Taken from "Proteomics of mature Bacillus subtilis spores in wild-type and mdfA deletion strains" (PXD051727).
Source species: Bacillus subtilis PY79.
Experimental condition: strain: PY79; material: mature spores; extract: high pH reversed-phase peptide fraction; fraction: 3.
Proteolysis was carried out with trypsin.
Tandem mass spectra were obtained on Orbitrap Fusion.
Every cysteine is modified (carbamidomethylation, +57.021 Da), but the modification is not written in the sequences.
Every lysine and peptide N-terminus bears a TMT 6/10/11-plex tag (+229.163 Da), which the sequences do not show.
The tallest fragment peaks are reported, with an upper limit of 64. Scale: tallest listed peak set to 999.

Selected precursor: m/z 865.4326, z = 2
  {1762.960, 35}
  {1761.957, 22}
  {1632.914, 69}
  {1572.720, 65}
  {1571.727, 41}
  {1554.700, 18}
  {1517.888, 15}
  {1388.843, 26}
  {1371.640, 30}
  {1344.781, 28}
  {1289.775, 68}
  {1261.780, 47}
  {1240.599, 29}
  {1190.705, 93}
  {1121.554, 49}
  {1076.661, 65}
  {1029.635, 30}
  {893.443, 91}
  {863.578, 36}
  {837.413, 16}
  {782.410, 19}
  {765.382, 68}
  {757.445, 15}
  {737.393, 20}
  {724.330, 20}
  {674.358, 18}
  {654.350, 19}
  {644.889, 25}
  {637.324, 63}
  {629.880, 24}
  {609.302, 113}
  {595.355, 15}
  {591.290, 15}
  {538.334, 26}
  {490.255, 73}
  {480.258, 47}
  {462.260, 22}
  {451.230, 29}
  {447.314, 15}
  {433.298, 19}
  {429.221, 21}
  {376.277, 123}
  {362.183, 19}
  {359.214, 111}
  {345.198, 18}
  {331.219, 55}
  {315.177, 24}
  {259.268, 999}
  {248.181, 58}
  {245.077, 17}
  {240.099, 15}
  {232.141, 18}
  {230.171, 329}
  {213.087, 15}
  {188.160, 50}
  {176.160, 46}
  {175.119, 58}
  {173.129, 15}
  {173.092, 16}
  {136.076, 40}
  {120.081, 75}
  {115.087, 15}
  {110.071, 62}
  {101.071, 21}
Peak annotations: 175.119 [y1+ +R], 232.141 [y2+ +G], 480.258 [y4+ +TF], 609.302 [y5+ +E], 724.330 [y6+ +D], 837.413 [y7+ +I], 1240.599 [y10+ +FQQ], 1371.640 [y11+ +M], 359.214 [b1+ +E], 490.255 [b2+ +M], 637.324 [b3+ +F], 765.382 [b4+ +Q], 893.443 [b5+ +Q], 1121.554 [b7+ +ID], 362.183 [y3-NH3+], 591.290 [y5-H2O+], 331.219 [a1+], 462.260 [a2+], 737.393 [a4+], 101.071 [Imm-Q], 120.081 [Imm-F], 230.171 [cleaved tag]
Ranking:
- EMFQQIDETFGR (confidence 90%)
Modified residues: only the fixed ones
Theoretical neutral mass: 1728.8344 Da
Intensity explained: 36%
Bonds covered: 10 of 11
From protein: Enoyl-[acyl-carrier-protein] reductase [NADPH] FabL (fabL, P71079)
Protein positions: 71-82
Observed mass: 1728.851 Da